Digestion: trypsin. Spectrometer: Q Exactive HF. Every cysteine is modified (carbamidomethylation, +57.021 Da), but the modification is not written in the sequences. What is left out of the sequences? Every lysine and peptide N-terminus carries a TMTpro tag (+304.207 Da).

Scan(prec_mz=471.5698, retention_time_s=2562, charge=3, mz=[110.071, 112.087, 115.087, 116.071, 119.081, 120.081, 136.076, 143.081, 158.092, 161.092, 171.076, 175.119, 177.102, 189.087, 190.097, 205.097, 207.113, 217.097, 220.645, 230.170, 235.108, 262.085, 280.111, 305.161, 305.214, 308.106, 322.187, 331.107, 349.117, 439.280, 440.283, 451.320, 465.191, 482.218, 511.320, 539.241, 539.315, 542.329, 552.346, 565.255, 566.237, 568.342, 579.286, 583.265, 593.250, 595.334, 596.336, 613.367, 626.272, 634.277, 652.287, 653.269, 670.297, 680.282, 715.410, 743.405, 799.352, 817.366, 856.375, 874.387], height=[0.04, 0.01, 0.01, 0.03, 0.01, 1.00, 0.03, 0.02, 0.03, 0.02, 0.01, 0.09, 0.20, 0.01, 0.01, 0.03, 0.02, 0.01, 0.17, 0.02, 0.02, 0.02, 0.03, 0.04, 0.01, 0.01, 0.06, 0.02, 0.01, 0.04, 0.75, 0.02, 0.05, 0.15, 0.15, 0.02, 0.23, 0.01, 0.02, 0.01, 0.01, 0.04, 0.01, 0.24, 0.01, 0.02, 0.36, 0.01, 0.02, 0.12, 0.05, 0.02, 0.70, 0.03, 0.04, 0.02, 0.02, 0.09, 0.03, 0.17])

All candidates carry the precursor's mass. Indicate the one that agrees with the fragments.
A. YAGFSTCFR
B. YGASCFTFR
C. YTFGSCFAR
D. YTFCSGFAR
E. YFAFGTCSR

A, i.e. YAGFSTCFR. Matching the b and y ions to the spectrum gives 10 for A, 4 for B, 1 for C, 1 for D and 1 for E.

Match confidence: near certain, 99%
Matched peaks: 175.12 y(1); 322.19 y(2); 482.22 y(3); 583.27 y(4); 670.30 y(5); 817.37 y(6); 874.39 y(7); 539.32 b(2); 596.34 b(3); 743.41 b(4); 158.09 y(1)-NH3; 305.16 y(2)-NH3; 465.19 y(3)-NH3; 565.26 y(4)-H2O; 566.24 y(4)-NH3; 652.29 y(5)-H2O; 653.27 y(5)-NH3; 799.35 y(6)-H2O; 856.38 y(7)-H2O; 440.28 a(1); 511.32 a(2); 568.34 a(3); 715.41 a(4); 161.09 internal ST-CO; 171.08 internal ST-H2O; 177.10 internal GF-CO; 189.09 internal ST; 205.10 internal GF; 207.11 internal FS-CO; 217.10 internal FS-H2O; 235.11 internal FS; 262.09 internal TC; 280.11 internal CF-CO; 308.11 internal CF; 331.11 internal STC-H2O; 349.12 internal STC; 112.09 Imm-R-NH3; 120.08 Imm-F; 136.08 Imm-Y; 305.21 intact tag